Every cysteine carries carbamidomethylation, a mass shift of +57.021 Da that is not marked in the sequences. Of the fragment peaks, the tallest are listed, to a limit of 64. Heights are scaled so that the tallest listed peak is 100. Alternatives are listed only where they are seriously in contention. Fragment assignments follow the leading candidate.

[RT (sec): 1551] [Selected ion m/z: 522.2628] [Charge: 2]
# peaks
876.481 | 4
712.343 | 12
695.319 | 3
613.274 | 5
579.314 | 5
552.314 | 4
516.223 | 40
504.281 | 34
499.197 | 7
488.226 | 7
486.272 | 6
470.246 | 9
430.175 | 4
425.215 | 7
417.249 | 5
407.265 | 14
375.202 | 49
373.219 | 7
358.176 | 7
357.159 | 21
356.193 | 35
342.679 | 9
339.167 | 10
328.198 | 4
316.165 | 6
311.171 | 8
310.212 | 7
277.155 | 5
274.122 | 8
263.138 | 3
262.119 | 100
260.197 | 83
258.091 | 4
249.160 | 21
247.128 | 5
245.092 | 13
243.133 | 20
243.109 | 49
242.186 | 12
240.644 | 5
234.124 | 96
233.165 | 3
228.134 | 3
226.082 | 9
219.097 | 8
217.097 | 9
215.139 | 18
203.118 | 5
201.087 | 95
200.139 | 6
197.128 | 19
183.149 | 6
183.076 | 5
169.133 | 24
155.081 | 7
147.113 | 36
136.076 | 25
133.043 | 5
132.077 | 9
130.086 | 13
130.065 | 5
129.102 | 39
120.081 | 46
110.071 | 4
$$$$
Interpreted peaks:
  219.10 y2+ +EA
  243.11 b2+ +NQ
  356.19 b3+ +L
  516.22 b4+ +C
  613.27 b5+ +P
  712.34 b6+ +V
  201.09 y2-H2O+
  226.08 b2-NH3+
  339.17 b3-NH3+
  499.20 b4-NH3+
  695.32 b6-NH3+
  328.20 a3+
  488.23 a4+
  310.21 internal PVI
  357.16 internal CPV
  470.25 internal LCPV
  133.04 imm C(cam)
Matches:
#1 NQLCPVIEA (confident)
PTMs: only the fixed ones
Precursor mass error: -0.7 ppm
Intensity explained: 28%
Backbone bonds with an ion: 6 of 8
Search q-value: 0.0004
Taxon: Homo sapiens
Termini: one end was not made by the enzyme

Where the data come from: organism=Homo sapiens. Recorded for this sample: material: sputum. Cleavage enzyme: trypsin. Data acquired on Q Exactive HF.